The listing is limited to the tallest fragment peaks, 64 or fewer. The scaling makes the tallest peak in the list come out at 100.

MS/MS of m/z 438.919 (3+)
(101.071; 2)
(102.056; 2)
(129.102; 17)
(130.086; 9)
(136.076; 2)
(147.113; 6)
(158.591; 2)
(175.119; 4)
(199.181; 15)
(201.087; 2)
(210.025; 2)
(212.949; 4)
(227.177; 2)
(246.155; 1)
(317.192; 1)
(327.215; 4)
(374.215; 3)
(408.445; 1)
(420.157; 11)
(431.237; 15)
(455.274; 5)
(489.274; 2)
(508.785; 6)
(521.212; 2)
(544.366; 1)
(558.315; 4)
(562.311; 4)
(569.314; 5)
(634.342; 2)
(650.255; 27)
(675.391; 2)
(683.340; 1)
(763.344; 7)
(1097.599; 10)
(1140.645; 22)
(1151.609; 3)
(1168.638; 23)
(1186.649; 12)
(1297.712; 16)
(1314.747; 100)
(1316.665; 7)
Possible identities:
- RAVQNAMRLGAK (confidence 0.99)
PTMs: none | Molecular formula: C54H99N21O15S | Explained intensity: 57% | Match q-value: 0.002 | Protein: Small ribosomal subunit protein uS3 (rpsC, P0A7V5) | Protein positions: 136-147 | Protein's organism: Escherichia coli | Observed mass: 1313.735 Da
Peak assignments:
imm Q 101.071
y1-H2O 129.102
y1-NH3 130.086
y1 147.113
b3 327.215
b4 455.274
b5 569.314
y6 675.391
b10 1097.599
a11 1140.645
b11-NH3 1151.609
b11 1168.638
prec 1314.747

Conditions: Taxon: Escherichia coli. Experimental condition: strain: chi1488 (minicell-producing); material: minicells (cell poles); extract: anti-GFP pull-down of MS2-GFP-bound RNA, on-bead tryptic digest. The protein sample was treated with trypsin for digestion. The spectra were recorded on Q Exactive Plus. Multiply charged fragments may be listed at their singly charged m/z, since the data were charge-deconvoluted.